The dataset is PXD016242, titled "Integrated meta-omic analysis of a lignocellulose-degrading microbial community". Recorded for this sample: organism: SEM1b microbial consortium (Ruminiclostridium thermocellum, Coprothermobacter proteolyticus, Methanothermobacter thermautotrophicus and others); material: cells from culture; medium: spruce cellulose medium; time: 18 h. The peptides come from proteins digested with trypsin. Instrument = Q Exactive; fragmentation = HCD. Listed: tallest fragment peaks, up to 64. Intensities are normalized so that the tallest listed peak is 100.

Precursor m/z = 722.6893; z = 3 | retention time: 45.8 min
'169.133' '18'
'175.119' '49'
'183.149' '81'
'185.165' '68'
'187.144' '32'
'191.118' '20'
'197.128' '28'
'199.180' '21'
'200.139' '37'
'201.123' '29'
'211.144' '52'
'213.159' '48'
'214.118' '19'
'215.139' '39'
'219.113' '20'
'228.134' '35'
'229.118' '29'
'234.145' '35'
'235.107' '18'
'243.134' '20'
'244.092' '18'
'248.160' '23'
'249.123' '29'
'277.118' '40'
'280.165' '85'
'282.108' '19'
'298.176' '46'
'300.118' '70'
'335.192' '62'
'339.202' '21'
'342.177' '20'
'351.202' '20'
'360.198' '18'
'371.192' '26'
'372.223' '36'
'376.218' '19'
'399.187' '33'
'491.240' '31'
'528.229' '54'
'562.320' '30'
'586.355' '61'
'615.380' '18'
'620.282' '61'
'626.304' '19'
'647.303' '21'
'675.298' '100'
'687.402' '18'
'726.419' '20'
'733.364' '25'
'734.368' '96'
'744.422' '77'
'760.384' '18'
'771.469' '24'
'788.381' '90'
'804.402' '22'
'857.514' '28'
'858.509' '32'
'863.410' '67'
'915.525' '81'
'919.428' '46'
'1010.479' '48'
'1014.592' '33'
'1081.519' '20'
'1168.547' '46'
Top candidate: PSDVEFIPLSAFEGDNITSK 99%
Calculated monoisotopic mass: 2165.0528 Da
Error: -3.1 ppm
Bond coverage: 13 of 19
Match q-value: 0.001
Protein match: Elongation factor 1-alpha (tuf, O27132)
Organism: Methanothermobacter thermautotrophicus
Fragment assignments:
y2 234.145
int. PLS-H2O 280.165
b3-H2O 282.108
int. PLS 298.176
b3 300.118
y3 335.192
a4 371.192
b4 399.187
b5 528.229
y5 562.320
a6 647.303
b6 675.298
y7 734.368
a7 760.384
b7 788.381
y8 863.410
y9 1010.479
y10 1081.519
y11 1168.547